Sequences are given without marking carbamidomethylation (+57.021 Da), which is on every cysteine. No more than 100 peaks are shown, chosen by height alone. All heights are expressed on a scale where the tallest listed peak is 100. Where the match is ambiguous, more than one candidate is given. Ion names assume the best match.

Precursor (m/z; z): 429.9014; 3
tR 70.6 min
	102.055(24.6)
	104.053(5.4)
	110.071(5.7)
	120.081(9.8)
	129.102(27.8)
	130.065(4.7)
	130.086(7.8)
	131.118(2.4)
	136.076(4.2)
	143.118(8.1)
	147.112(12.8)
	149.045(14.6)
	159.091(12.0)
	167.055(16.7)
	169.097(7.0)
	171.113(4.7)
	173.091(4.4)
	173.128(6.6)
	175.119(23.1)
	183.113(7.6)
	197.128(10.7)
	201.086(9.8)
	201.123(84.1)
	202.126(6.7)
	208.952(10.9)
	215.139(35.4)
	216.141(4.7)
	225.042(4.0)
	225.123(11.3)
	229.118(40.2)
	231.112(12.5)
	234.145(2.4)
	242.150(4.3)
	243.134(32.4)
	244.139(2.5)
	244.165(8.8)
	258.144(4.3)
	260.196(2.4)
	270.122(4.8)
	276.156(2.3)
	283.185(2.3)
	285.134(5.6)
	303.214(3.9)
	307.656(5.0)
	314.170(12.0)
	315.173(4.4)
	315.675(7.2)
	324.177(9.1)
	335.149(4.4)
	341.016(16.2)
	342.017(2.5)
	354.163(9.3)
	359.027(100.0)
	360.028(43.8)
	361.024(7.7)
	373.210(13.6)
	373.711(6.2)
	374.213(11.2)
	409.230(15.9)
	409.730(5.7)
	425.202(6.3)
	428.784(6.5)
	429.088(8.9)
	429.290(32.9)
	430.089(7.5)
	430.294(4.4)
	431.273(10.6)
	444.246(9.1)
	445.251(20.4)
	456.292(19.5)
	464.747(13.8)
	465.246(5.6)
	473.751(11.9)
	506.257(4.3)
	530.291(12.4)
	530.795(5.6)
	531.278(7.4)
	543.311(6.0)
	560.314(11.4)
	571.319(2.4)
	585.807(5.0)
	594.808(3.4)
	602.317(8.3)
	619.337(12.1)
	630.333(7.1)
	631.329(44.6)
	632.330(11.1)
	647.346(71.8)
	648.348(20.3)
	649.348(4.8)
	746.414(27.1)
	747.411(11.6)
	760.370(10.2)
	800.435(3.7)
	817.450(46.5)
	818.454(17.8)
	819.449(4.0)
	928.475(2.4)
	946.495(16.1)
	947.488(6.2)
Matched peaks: 201.123 a2, 647.346 y5, 817.450 y7, 229.118 b2, 746.414 y6, 102.055 immonium E, 175.119 y1, 648.348 y5 isotope, 818.454 y7 isotope, 946.495 y8, 409.230 y7++, 464.747 y8-H2O++, 530.291 y9++, 314.170 internal-LEA, 473.751 y8++, 747.411 y6 isotope, 560.314 y4, 324.177 y5++, 202.126 a2 isotope, 409.730 y7++ isotope, 465.246 y8-H2O++ isotope, 530.795 y9++ isotope, 585.807 y10-H2O++, 649.348 y5 2nd isotope, 315.173 internal-LEA isotope, 258.144 internal-AVS, 303.214 y2, 594.808 y10++, 928.475 y8-H2O
Possible sequences:
1. VELEAVSEQKR (high, 99%)
PTMs: none
Monoisotopic mass: 1286.6830 Da
Error: -0.5 ppm
Explained intensity: 39%
Bond coverage: 9 of 10
Protein: Polyamine-modulated factor 1-binding protein 1 (PMFBP1, Q8TBY8)
Species: Homo sapiens
Precursor neutral mass: 1286.682 Da

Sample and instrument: Taxonomy: Homo sapiens. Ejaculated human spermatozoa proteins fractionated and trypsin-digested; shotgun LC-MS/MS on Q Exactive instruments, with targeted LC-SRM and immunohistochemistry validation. Sample details: material: ejaculated spermatozoa. Digested with trypsin. Fragmentation mode: HCD.